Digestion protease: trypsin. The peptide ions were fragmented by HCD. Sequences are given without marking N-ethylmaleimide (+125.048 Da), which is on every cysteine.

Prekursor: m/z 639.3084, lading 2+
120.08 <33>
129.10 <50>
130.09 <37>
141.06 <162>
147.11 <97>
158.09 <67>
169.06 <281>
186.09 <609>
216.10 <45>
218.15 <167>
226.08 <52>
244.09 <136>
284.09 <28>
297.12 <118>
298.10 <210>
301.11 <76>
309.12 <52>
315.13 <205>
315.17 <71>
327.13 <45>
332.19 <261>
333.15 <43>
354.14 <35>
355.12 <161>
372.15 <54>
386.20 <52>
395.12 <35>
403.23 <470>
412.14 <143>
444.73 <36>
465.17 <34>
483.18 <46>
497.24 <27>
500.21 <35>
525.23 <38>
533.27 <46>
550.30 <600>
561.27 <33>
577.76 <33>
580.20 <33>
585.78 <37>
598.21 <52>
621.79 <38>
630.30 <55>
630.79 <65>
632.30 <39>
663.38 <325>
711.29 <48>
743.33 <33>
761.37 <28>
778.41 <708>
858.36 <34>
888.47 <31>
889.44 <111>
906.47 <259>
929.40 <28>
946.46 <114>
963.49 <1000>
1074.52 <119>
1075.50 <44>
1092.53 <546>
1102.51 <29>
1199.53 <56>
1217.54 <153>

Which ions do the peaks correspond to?
ion	m/z
y1	147.11
y2	218.15
y3	332.19
y4	403.23
y5	550.30
y6	663.38
y7	778.41
y8	906.47
y9	963.49
y10	1092.53
b2	186.09
b3	315.13
b4	372.15
b5	500.21
y1-H2O	129.10
y1-NH3	130.09
y3-NH3	315.17
y4-NH3	386.20
y5-NH3	533.27
y8-NH3	889.44
y8-H2O++	444.73
y9-NH3	946.46
y10-H2O	1074.52
y10-NH3	1075.50
b2-NH3	169.06
b3-H2O	297.12
b3-NH3	298.10
b4-H2O	354.14
b4-NH3	355.12
b5-NH3	483.18
b6-NH3	598.21
b7-NH3	711.29
b8-NH3	858.36
b9-NH3	929.40
a2	158.09
precursor-H2O++	630.30
precursor-NH3++	630.79
int. NE-CO	216.10
int. NE-H2O	226.08
int. NE	244.09
int. NEG	301.11
int. FAN	333.15
immonium F	120.08

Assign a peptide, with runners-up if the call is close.
#1 ANEGQDLFANAK: 0.99

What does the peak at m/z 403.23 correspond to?
It is y4 at m/z 403.23: the last 4 residues (ANAK), charge 1+.

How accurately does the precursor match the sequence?
-2.0 ppm, based on a calculated m/z of 639.3097.

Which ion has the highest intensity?
That's y9 at m/z 963.49, in other words the last 9 residues (GQDLFANAK), charge 1+.

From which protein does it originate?
BY PROTMAP: gi|472583004|gb|EMS20666.1| Hyaluronan/mRNA-binding protein [Rhodosporidium toruloides NP11] gi|647396661|emb|CDR39100.1| RHTO0S04e01288g1_1 [Rhodosporidium toruloides] (FGENESH: predicted gene_9.307, A0A0K3CKW4, Rhodotorula toruloides), residues 213 to 224.